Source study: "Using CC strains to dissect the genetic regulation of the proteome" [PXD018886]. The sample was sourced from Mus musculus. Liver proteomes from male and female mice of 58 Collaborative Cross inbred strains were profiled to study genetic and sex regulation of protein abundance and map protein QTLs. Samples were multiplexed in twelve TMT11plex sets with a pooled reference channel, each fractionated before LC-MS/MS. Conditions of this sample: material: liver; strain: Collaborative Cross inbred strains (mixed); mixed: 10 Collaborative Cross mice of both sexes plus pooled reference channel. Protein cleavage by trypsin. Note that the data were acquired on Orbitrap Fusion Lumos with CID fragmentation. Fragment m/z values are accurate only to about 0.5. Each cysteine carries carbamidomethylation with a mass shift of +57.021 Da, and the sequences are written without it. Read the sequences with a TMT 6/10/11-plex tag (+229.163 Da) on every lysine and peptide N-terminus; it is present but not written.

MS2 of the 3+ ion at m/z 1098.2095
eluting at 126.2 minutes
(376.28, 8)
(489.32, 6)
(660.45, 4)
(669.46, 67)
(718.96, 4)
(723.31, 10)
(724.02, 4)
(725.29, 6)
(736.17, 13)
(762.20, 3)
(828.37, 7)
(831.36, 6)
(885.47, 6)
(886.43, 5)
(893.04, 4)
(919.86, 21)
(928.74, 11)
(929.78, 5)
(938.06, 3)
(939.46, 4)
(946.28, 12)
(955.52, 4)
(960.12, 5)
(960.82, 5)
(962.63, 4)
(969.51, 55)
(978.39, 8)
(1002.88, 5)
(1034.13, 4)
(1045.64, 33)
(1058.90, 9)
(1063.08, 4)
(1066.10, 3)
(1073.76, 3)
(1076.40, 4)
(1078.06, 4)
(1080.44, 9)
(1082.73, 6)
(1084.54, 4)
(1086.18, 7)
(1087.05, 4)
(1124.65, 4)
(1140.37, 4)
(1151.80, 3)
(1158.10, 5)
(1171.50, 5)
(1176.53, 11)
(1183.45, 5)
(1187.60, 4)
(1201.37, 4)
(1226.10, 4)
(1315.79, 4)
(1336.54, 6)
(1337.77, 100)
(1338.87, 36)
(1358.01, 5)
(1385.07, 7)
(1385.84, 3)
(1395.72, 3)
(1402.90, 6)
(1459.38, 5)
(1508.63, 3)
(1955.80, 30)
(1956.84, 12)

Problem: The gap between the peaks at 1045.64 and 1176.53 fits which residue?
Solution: Delta = 130.89; match: methionine (M) (residue mass 131.04).

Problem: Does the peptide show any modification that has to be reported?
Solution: Modifications to report: none.

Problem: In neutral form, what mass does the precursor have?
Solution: 3291.607 Da, the result of (m/z minus 1.00728) times 3.

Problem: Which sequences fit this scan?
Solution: DGSSCPIVMCGDFNSVPGSPLYSFIK
Confidence: secure
Not ruled out: n/a

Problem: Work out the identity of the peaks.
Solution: 376.28 y1; 669.46 y10(2+); 718.96 y11(2+); 723.31 y4; 736.17 b5; 828.37 b13(2+); 885.47 b14(2+); 893.04 y14(2+); 919.86 b15-H2O(2+); 928.74 b15(2+); 946.28 b7; 969.51 b16-H2O(2+); 978.39 b16(2+); 1045.64 b8; 1058.90 y17(2+); 1124.65 y18(2+); 1176.53 b9; 1336.54 b10; 1337.77 y10; 1338.87 y10 M+1; 1459.38 b25(2+); 1508.63 b12; 1955.80 b16

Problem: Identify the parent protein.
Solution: Protein angel homolog 2 (Angel2, Q8K1C0), residues 340 to 365.

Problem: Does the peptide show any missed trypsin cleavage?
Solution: No missed sites.